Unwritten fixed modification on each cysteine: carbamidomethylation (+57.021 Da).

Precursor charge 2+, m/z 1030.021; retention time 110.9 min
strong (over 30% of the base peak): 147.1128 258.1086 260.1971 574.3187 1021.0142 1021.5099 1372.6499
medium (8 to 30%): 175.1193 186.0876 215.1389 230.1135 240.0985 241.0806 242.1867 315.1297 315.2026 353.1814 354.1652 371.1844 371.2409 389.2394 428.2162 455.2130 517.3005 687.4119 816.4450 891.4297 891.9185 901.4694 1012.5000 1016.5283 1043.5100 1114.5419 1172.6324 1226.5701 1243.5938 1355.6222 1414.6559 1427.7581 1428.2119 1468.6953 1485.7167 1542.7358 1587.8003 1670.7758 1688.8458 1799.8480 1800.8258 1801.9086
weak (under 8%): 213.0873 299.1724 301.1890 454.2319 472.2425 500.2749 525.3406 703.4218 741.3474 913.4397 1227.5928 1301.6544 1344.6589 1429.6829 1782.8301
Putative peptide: QELTSQAERAEELGQELK
Conf.: almost certain, 99%
Monoisotopic mass: 2058.0229 Da
Matched intensity: 80%
Backbone bonds with an ion: 14 of 17
Order not shown by the fragments: Q1-E2, S5-A7
Fragment annotation:
m/z 147.1128: y1
m/z 186.0876: internal-GQ
m/z 215.1389: internal-LT
m/z 230.1135: a2
m/z 240.0985: b2-H2O
m/z 241.0806: b2-NH3
m/z 242.1867: y2-H2O
m/z 258.1086: b2
m/z 260.1971: y2
m/z 299.1724: internal-LGQ
m/z 315.1297: internal-GQE
m/z 353.1814: b3-H2O
m/z 354.1652: b3-NH3
m/z 389.2394: y3
m/z 428.2162: internal-ELGQ
m/z 454.2319: b4-H2O
m/z 455.2130: b4-NH3
m/z 472.2425: b4
m/z 500.2749: y4-NH3
m/z 517.3005: y4
m/z 574.3187: y5
m/z 687.4119: y6
m/z 741.3474: b7-NH3
m/z 816.4450: y7
m/z 891.4297: b16-H2O++
m/z 891.9185: b16-NH3++
m/z 901.4694: y16++
m/z 1016.5283: y9
m/z 1021.0142: parent-H2O++
m/z 1021.5099: parent-NH3++
m/z 1043.5100: b9
m/z 1114.5419: b10
m/z 1172.6324: y10
m/z 1226.5701: b11-NH3
m/z 1243.5938: b11
m/z 1301.6544: y11
m/z 1355.6222: b12-NH3
m/z 1372.6499: b12
m/z 1468.6953: b13-NH3
m/z 1485.7167: b13
m/z 1542.7358: b14
m/z 1587.8003: y14
m/z 1688.8458: y15
m/z 1782.8301: b16-NH3
m/z 1799.8480: b16
m/z 1801.9086: y16

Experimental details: The analysed material came from Homo sapiens. Recorded for this sample: material: cell line; strain: OVCAR5. Peptides were generated by digestion with trypsin. MS/MS fragmentation: HCD.